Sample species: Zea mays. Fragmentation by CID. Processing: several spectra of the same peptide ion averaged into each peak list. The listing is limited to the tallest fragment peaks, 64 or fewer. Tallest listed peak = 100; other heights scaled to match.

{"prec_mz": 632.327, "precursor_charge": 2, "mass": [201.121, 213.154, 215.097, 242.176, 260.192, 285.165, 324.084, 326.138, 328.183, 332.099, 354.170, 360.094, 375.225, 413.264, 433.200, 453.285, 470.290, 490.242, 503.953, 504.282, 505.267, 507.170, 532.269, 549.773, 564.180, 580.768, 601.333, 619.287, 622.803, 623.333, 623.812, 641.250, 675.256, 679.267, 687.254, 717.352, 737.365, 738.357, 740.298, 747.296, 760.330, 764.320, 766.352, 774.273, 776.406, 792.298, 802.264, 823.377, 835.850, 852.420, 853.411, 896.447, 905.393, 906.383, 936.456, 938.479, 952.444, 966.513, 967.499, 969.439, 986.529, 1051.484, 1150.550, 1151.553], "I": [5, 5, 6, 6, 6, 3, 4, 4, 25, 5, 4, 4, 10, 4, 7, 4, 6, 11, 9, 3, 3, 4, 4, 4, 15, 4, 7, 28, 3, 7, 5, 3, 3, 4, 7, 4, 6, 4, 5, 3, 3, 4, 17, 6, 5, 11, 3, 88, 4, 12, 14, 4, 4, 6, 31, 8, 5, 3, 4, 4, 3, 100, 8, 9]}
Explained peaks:
260.19: y2 +IK
375.23: y3 +D
490.24: y4 +D
619.29: y5 +E
766.35: y6 +F
823.38: y7 +G
936.46: y8 +L
1051.48: y9 +D
1150.55: y10 +V
213.15: b2 +LV
328.18: b3 +D
623.81: parent-NH3++
215.10: internal VD
360.09: internal EDD
433.20: internal DLGF
507.17: internal FEDD
1151.55: y10 isotope
Proposed peptides:
  LVDLGFEDDIK [0.99]
PTMs: none | Calculated mass: 1262.6394 Da | Cleavages seen: 9 of 10 | Order taken from the database: I10-K11